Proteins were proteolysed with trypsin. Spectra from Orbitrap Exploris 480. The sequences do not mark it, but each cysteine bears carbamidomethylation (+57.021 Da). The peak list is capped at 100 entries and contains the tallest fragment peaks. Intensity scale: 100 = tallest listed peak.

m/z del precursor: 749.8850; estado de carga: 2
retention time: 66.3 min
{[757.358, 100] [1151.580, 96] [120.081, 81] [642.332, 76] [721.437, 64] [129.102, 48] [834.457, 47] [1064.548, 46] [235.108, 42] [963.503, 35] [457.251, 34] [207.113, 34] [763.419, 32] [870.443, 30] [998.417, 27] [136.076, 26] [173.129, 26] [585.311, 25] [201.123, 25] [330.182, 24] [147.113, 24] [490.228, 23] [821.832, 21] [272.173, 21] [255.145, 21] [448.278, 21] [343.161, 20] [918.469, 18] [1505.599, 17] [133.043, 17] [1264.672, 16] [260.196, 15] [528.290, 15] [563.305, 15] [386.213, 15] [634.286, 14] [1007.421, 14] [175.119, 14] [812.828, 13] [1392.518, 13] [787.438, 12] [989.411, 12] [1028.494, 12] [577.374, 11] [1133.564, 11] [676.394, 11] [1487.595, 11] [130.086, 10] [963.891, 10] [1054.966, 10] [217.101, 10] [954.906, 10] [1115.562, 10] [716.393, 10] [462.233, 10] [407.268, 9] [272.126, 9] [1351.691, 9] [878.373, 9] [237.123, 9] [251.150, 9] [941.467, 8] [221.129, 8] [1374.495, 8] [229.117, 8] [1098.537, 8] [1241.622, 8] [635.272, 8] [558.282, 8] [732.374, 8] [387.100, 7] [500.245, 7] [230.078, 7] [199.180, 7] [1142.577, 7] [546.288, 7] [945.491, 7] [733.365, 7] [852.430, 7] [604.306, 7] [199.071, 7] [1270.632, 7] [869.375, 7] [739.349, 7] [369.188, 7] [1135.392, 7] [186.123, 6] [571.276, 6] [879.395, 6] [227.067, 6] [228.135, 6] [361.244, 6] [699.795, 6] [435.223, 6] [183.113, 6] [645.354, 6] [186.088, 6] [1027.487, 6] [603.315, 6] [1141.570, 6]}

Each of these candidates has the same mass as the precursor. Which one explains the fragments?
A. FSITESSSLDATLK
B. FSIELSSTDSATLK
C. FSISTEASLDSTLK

Answer: C, FSISTEASLDSTLK. Matched b and y ions by option: 8 for A, 7 for B and 15 for C.

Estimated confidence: 99%
What each peak is: y11 1151.58, Imm-F 120.08, y1-H2O 129.10, y8 834.46, y10 1064.55, b2 235.11, y9 963.50, a2 207.11, y7 763.42, b3-H2O 330.18, y1 147.11, y4 448.28, y12 1264.67, y2 260.20, y5 563.31, y11-H2O 1133.56, y6 676.39, y1-NH3 130.09, y13 1351.69, y9-H2O 945.49, y3 361.24, b4 435.22